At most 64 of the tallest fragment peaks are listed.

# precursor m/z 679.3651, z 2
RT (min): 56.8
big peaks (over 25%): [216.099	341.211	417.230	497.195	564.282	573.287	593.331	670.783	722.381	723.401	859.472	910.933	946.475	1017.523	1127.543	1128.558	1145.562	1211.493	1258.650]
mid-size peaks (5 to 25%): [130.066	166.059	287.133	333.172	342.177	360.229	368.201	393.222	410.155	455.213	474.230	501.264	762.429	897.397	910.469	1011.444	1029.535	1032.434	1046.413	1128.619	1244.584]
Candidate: VLQASHELSAFR (99%)
Modified residues: none | Elemental formula: C60H96N18O18 | Precursor error: +0.5 ppm | Share of listed intensity explained: 44% | Bonds covered: 7 of 11 | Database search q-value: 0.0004 | Species: Fasciola hepatica
Fragment matches: 287.13 -> internal QAS | 393.22 -> y3+ | 564.28 -> y10-H2O++ | 573.29 -> y10++ | 593.33 -> y5+ | 722.38 -> y6+ | 946.48 -> y8+ | 1017.52 -> y9+ | 1127.54 -> y10-H2O+ | 1128.56 -> y10-NH3+ | 1145.56 -> y10+ | 1258.65 -> y11+

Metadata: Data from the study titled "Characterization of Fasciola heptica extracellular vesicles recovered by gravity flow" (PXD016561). Sample species: Fasciola hepatica. Recorded for this sample: material: extracellular vesicles from excretory-secretory products; time: adult stage, 5 h culture; extract: gravity flow dialysis isolation. The proteins were cleaved with trypsin.